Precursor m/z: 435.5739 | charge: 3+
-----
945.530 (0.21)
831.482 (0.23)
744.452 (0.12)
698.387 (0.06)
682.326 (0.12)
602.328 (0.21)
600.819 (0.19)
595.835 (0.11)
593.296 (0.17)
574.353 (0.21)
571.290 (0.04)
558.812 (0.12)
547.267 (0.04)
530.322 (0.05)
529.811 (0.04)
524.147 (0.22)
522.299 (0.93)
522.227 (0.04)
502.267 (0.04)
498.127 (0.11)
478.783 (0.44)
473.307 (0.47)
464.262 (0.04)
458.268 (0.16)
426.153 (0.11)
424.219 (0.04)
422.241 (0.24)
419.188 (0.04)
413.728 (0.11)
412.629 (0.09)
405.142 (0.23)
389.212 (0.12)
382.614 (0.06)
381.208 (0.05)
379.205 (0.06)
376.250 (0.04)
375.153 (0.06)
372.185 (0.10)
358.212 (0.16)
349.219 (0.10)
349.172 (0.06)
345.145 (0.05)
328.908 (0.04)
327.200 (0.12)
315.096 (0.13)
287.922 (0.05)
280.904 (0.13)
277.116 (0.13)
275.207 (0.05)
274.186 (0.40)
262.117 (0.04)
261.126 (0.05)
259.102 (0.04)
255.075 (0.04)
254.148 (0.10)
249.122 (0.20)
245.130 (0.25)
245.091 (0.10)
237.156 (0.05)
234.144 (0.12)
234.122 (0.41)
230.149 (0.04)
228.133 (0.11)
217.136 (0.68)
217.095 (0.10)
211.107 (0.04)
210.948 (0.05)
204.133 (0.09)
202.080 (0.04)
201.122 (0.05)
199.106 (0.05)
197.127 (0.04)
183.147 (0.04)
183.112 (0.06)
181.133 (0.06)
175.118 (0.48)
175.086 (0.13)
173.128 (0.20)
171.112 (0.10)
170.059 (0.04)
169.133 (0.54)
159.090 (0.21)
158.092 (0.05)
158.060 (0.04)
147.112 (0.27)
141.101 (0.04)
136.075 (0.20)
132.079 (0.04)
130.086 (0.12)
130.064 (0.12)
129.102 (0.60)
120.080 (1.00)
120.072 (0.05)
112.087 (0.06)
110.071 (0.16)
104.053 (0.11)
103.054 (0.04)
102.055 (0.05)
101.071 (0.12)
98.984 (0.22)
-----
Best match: NFSLQTRPVSR
Conf.: confident
Mods: none; Formula: C56H93N19O17; Theoretical neutral mass: 1303.6997 Da; Precursor error: +0.1 ppm; Intensity explained: 30%; Cleavages seen: 7 of 10; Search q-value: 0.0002; Source protein: Serine/threonine-protein kinase GIN4 (GIN4, Q12263); Taxon: Saccharomyces cerevisiae
Peak labels:
ion	m/z
imm. Q	101.071
imm. R-NH3	112.087
imm. F	120.080
y(1)-NH3	158.092
y(1)	175.118
a(2)	234.122
b(2)-NH3	245.091
b(2)	262.117
y(6)^2	358.212
y(7)-NH3^2	413.728
y(7)^2	422.241
b(7)^2	424.219
y(4)	458.268
y(8)^2	478.783
y(9)^2	522.299
y(10)^2	595.835
y(6)-NH3	698.387
Looks chimeric with: IMLNSGITPTKK, 3+, precursor 434.92. Ions: y(1) 147.112, b(2) 245.130, y(2) 275.207, y(3) 376.250, y(4) 473.307, y(5) 574.353, y(7) 744.452, y(9) 945.530

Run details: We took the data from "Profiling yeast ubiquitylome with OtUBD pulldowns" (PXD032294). The sample derives from Saccharomyces cerevisiae. The sample: material: whole cell lysate, affinity pulldown eluate; medium: YPD; time: mid-exponential phase. Enzyme: trypsin. MS used: Q Exactive.